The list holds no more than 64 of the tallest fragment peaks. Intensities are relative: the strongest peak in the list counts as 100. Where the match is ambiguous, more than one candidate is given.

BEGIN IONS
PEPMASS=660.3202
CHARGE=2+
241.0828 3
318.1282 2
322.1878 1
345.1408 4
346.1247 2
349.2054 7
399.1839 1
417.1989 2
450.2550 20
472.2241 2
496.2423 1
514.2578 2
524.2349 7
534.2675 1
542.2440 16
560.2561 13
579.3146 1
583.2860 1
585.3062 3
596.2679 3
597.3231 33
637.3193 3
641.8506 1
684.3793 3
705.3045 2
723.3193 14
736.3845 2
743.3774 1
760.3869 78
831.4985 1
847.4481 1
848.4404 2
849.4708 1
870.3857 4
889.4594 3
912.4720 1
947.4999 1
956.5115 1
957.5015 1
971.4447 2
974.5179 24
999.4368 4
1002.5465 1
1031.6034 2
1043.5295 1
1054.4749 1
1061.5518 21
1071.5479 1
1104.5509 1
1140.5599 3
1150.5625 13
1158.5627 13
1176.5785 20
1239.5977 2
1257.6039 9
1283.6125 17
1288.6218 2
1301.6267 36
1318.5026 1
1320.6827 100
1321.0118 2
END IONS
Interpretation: no confident match
Observed mass: 1318.626 Da

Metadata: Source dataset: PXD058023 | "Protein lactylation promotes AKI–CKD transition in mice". Sample: Mus musculus. The sample: material: kidney. Protein cleavage by trypsin. The instrument was timsTOF Pro. Charge deconvolution was applied to those fragments whose charge was readable.